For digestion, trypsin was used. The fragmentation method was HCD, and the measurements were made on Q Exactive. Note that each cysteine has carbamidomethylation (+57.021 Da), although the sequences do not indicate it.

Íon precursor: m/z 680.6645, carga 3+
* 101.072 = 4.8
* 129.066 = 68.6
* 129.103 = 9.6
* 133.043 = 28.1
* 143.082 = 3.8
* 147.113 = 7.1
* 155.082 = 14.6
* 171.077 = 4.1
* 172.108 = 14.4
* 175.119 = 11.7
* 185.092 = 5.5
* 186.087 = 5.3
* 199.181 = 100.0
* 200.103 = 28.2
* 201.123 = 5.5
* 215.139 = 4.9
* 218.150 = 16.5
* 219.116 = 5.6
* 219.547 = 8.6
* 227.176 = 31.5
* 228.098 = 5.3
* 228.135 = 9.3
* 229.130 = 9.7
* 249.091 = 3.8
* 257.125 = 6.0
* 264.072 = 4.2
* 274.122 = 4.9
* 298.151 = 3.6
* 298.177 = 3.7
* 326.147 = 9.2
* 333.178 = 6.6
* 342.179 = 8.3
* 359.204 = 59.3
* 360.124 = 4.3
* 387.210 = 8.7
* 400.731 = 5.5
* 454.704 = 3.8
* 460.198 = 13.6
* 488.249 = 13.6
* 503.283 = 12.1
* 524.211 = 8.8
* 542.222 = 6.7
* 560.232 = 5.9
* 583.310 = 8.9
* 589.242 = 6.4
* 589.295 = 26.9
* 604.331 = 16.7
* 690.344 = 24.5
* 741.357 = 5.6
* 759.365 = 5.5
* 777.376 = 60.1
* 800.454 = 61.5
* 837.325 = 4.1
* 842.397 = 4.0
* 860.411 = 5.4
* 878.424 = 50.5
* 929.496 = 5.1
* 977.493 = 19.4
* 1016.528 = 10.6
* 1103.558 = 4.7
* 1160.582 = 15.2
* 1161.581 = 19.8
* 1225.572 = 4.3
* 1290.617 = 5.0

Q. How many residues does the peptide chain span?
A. 17 residues long.

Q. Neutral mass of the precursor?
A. A neutral mass of 2038.972 Da follows from (m/z − 1.00728) × 3.

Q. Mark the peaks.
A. immonium C(cam) = 133.043, y1 = 175.119, PS internal = 185.092, a2 = 199.181, VT internal = 201.123, b2 = 227.176, TM(ox) internal = 249.091, LC internal = 274.122, y3-17 = 342.179, y3 = 359.204, b3 = 387.210, CGK(gg) internal = 460.198, y4 = 488.249, CGK(gg)E internal = 589.242, y5 = 589.295, y6 = 690.344, y7-18 = 759.365, y7 = 777.376, y8-18 = 860.411, y8 = 878.424, y9 = 977.493, y11-64 = 1161.581, y11 = 1225.572, y12-64 = 1290.617

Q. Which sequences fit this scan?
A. LLCGK(gg)ETM(ox)VTSTTEPSR
ID confidence: 99%